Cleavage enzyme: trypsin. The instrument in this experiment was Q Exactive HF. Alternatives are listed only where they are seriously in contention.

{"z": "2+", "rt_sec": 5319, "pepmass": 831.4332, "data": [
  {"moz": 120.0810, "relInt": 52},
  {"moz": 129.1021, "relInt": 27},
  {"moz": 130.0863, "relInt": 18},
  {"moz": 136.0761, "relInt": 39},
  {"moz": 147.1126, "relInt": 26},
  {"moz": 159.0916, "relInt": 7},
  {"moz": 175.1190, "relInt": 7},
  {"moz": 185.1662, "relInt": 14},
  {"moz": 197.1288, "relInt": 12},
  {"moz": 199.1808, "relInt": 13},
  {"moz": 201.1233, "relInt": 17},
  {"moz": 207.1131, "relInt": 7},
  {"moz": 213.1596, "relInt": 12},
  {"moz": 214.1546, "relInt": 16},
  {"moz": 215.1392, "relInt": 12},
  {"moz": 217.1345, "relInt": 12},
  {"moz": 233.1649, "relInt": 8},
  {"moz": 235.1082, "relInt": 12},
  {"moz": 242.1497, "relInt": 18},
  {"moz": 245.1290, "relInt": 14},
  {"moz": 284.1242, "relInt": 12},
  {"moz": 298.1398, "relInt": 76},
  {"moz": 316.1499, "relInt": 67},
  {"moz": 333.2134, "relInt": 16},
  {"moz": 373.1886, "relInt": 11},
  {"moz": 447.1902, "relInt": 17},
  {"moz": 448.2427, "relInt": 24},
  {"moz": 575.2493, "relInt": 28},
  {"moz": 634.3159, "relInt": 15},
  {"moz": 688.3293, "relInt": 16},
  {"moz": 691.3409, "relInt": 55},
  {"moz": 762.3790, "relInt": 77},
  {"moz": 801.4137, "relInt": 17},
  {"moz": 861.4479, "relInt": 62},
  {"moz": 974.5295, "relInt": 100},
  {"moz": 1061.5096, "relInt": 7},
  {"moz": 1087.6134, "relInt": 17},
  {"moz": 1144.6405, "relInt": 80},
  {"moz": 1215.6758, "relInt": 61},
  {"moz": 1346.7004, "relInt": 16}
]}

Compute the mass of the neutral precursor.
M = (m/z − 1.00728) × 2 = 1660.852 Da.

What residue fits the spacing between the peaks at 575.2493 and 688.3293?
The difference is 113.0800, which corresponds to leucine or isoleucine (L/I), residue mass 113.0841.

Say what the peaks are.
y9 974.5295
y11 1144.6405
y7 762.3790
b3-H2O 298.1398
b3 316.1499
y8 861.4479
y12 1215.6758
y6 691.3409
b6 575.2493
y1-H2O 129.1021
y1 147.1126
y4 448.2427
int(AGI) 242.1497
y1-NH3 130.0863
b8 801.4137
int(SL) 201.1233
b4 447.1902
y10 1087.6134
y3 333.2134
b7 688.3293
y13 1346.7004
y5 634.3159
int(LV-CO) 185.1662
int(LV) 213.1596
int(LMAG) 373.1886
immonium W 159.0916

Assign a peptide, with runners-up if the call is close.
DSLMAGILVAGWDSVK
Posterior probability: 99%
Alternative assignments: none close

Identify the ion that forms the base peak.
mz=974.5295; ion=y9; description=the last 9 residues (LVAGWDSVK), charge 1+